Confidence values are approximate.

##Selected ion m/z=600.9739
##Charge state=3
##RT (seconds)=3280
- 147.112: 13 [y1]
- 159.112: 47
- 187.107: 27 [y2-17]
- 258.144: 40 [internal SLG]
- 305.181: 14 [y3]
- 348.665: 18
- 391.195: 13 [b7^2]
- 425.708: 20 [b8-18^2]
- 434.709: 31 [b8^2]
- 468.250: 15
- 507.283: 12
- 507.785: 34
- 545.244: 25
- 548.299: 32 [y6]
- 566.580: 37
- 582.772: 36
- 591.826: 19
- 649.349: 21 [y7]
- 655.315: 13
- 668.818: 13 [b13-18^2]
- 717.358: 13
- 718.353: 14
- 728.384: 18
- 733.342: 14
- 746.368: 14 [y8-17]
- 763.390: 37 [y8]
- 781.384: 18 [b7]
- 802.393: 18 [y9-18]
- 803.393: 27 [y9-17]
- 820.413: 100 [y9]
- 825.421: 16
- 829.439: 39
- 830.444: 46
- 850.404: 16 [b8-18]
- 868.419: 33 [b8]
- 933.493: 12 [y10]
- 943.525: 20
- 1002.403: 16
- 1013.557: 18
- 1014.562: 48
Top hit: HKTDALDSLGNTTAATGK (fairly confident, 90%)
Modified residues: none
Intensity explained: 49%
Backbone bonds with an ion: 8 of 17

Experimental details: Experimental condition: material: cell lysate; treatment: vehicle (DMSO); time: 4 h. Proteins were proteolysed with trypsin. MS instrument: Orbitrap Fusion.